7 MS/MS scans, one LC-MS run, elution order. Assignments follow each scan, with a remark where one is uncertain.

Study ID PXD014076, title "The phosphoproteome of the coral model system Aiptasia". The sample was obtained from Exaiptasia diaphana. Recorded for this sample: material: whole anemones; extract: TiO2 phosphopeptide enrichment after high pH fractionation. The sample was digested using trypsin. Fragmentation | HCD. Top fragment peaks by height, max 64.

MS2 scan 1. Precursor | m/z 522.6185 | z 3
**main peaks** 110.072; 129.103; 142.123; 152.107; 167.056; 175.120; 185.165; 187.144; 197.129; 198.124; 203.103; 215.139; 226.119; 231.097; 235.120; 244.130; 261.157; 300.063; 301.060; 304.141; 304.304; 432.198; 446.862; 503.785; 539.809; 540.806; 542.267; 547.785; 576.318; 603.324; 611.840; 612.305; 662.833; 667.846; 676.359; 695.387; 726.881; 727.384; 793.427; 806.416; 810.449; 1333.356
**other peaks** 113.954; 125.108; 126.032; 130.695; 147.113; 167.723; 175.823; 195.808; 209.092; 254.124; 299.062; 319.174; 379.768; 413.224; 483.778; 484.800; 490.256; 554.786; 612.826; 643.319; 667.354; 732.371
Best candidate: LTEAANRPPSERPK
Confidence in the match: confident, 99%
Next best: n/a
Identified fragments:
m/z 147.113: y1
m/z 810.449: y7
m/z 483.778: y8²⁺
m/z 576.318: y10²⁺
m/z 611.840: y11²⁺
m/z 676.359: y12²⁺
m/z 726.881: y13²⁺
m/z 215.139: b2
m/z 129.103: y1-H2O
m/z 695.387: y6-H2O
m/z 793.427: y7-NH3
m/z 603.324: y11-NH3²⁺
m/z 667.354: y12-H2O²⁺
m/z 667.846: y12-NH3²⁺
m/z 197.129: b2-H2O
m/z 187.144: a2
m/z 413.224: int(AANR)
m/z 727.384: y13²⁺ M+1

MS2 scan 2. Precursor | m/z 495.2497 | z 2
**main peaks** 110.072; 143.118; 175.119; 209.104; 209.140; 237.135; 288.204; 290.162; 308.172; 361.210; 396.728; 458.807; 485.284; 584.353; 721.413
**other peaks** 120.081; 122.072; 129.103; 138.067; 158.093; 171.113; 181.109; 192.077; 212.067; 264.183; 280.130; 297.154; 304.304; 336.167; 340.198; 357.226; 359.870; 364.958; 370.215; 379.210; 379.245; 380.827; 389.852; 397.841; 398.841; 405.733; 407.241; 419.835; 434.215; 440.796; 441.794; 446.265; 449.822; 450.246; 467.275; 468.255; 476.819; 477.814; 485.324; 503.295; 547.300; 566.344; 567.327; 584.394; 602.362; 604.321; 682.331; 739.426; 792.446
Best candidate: VAHVQS(ph)LR
Confidence in the match: confident, 98%
Next best: n/a
Identified fragments:
m/z 175.119: y1
m/z 288.204: y2
m/z 682.331: y5
m/z 171.113: b2
m/z 308.172: b3
m/z 407.241: b4
m/z 158.093: y1-NH3
m/z 357.226: y3-H3PO4
m/z 485.284: y4-H3PO4
m/z 584.353: y5-H3PO4
m/z 721.413: y6-H3PO4
m/z 361.210: y6-H3PO4²⁺
m/z 792.446: y7-H3PO4
m/z 396.728: y7-H3PO4²⁺
m/z 290.162: b3-H2O
m/z 604.321: b6-H3PO4
m/z 143.118: a2
m/z 379.245: a4
m/z 446.265: parent-H3PO4²⁺
m/z 181.109: int(AH-CO)
m/z 209.104: int(AH)
m/z 209.140: int(HV-CO)
m/z 237.135: int(HV)
m/z 110.072: Imm-H

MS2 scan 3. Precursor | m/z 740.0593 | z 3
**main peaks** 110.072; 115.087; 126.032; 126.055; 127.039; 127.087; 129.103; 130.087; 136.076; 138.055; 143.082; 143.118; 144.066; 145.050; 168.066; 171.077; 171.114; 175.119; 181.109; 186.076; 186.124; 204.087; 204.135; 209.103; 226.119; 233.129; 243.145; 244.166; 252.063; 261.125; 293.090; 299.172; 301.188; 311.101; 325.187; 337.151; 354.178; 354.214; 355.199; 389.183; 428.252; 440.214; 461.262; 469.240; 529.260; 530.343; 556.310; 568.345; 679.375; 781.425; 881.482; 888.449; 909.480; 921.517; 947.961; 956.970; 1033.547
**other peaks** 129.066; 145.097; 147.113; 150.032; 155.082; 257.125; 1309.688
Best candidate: KEAVQPQQPYQPQQPVQPK
Confidence in the match: fairly confident, 90%
Next best: n/a
Identified fragments:
m/z 147.113: y1
m/z 244.166: y2
m/z 568.345: y5
m/z 921.517: y8
m/z 461.262: y8²⁺
m/z 1309.688: y11
m/z 428.252: b4
m/z 556.310: b5
m/z 781.425: b7
m/z 909.480: b8
m/z 129.103: y1-H2O
m/z 130.087: y1-NH3
m/z 354.214: y3-H2O
m/z 355.199: y3-NH3
m/z 679.375: y6-NH3
m/z 301.188: a3
m/z 881.482: a8
m/z 299.172: int(AVQ)
m/z 325.187: int(VQP)
m/z 354.178: int(QPQ)
m/z 389.183: int(QPY)
m/z 136.076: Imm-Y

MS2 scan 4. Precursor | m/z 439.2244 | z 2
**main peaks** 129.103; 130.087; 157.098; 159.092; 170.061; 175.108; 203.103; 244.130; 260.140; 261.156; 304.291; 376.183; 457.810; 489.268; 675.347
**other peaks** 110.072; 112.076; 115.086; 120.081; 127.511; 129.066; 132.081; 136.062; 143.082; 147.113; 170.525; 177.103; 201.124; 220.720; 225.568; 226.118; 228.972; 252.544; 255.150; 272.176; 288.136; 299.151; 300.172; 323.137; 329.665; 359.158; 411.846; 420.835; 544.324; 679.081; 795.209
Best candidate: TTWLDNK
Confidence in the match: fairly confident, 90%
Next best: n/a
Identified fragments:
m/z 147.113: y1
m/z 261.156: y2
m/z 376.183: y3
m/z 489.268: y4
m/z 675.347: y5
m/z 203.103: b2
m/z 129.103: y1-H2O
m/z 130.087: y1-NH3
m/z 244.130: y2-NH3
m/z 359.158: y3-NH3
m/z 329.665: y5-NH3²⁺
m/z 175.108: a2
m/z 260.140: int(TW-CO)
m/z 272.176: int(WL-CO)
m/z 288.136: int(TW)
m/z 300.172: int(WL)
m/z 159.092: Imm-W

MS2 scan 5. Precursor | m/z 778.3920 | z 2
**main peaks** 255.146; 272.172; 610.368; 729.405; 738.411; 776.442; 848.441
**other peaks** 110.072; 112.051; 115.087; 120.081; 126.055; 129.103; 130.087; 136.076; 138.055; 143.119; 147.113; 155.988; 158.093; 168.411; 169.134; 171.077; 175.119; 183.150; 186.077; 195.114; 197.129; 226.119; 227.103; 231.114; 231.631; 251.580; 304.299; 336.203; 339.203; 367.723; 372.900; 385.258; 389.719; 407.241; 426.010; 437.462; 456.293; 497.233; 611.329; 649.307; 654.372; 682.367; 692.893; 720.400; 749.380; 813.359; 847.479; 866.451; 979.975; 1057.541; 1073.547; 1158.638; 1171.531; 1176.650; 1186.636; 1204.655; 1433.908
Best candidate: (pyro)-QFPVRAPS(ph)PGAIPR
Confidence in the match: fairly confident, 95%
Next best: n/a
Identified fragments:
m/z 175.119: y1
m/z 272.172: y2
m/z 385.258: y3
m/z 456.293: y4
m/z 610.368: y6
m/z 611.329: b5
m/z 682.367: b6
m/z 1171.531: b11
m/z 158.093: y1-NH3
m/z 255.146: y2-NH3
m/z 776.442: y8-H3PO4
m/z 847.479: y9-H3PO4
m/z 848.441: b8-H3PO4
m/z 1073.547: b11-H3PO4
m/z 1186.636: b12-H3PO4
m/z 231.114: a2
m/z 654.372: a6
m/z 729.405: parent-H3PO4²⁺
m/z 169.134: int(PV-CO)
m/z 197.129: int(PV)
m/z 226.119: int(PGA)
m/z 339.203: int(PGAI)
m/z 120.081: Imm-F

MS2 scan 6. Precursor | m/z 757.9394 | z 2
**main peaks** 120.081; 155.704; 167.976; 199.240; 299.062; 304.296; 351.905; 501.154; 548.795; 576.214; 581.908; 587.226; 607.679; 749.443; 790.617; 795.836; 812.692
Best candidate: not identified

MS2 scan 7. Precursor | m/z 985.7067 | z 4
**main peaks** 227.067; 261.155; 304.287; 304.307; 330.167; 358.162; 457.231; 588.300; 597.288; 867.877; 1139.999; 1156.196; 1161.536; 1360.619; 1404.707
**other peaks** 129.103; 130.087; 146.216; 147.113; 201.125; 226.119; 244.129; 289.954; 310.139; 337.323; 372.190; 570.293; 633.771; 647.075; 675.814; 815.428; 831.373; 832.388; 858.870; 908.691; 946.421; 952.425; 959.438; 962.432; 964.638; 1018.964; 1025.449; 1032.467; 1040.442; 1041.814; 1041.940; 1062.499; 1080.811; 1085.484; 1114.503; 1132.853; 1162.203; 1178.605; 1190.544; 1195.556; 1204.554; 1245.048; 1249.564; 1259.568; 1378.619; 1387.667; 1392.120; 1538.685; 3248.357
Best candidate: not identified